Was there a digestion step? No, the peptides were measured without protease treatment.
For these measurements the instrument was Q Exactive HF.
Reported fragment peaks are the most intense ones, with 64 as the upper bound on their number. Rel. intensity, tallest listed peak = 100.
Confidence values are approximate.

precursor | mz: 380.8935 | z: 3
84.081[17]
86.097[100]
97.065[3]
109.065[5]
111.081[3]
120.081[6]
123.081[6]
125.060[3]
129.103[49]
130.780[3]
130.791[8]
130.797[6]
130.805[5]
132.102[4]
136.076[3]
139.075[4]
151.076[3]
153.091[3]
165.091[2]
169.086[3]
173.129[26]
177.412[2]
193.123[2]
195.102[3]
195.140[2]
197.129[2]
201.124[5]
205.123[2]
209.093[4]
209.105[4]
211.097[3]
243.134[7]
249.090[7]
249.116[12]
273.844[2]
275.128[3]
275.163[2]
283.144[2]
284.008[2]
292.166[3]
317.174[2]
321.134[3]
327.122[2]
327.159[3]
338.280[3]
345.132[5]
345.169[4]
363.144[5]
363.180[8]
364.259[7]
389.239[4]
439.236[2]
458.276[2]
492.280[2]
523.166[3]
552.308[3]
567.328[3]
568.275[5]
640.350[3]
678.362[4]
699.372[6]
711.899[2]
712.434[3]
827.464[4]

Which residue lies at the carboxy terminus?
It is leucine or isoleucine (L/I).

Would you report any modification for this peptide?
Nope.

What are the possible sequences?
{"ISLKFYKEL": 0.99}

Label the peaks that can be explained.
mz,ion
132.10,y1 +L
389.24,y3 +KE
552.31,y4 +Y
699.37,y5 +F
827.46,y6 +K
201.12,b2 +IS
243.13,y2-H2O
173.13,a2
439.24,int. KFY
567.33,int. KFYK
568.28,int. FYKE
84.08,Imm-K-NH3
86.10,Imm-L/I
120.08,Imm-F
136.08,Imm-Y